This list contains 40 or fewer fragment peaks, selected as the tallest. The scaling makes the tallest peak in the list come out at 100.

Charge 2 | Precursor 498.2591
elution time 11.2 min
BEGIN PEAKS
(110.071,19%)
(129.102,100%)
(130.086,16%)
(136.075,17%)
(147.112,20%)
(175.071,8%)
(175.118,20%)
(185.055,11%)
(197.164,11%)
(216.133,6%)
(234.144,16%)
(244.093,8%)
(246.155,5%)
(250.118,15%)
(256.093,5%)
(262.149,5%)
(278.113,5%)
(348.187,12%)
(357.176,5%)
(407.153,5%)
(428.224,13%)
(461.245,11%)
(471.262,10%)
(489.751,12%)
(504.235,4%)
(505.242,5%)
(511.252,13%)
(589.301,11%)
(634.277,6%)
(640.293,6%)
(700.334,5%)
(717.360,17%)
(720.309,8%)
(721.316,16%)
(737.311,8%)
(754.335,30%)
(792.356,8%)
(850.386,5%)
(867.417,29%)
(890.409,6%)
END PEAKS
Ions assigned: y(1) 147.112 | y(2) 234.144 | y(3) 348.187 | y(4) 511.252 | y(5) 640.293 | y(6) 754.335 | y(7) 867.417 | y(1)-H2O 129.102 | y(1)-NH3 130.086 | y(2)-H2O 216.133 | y(6)-NH3 737.311 | y(7)-NH3 850.386 | prec-NH3++ 489.751 | internal-LNE 357.176 | internal-NEY 407.153 | imm Y 136.075
Plausible peptides:
1. KLNEYNSK (almost certain, 99%)
PTMs: none; Explained intensity: 56%; Neutral mass: 994.504 Da; Residues whose order the peaks leave open: none

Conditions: enzyme=trypsin. The fragmentation method was HCD, and the measurements were made on Orbitrap Exploris 480.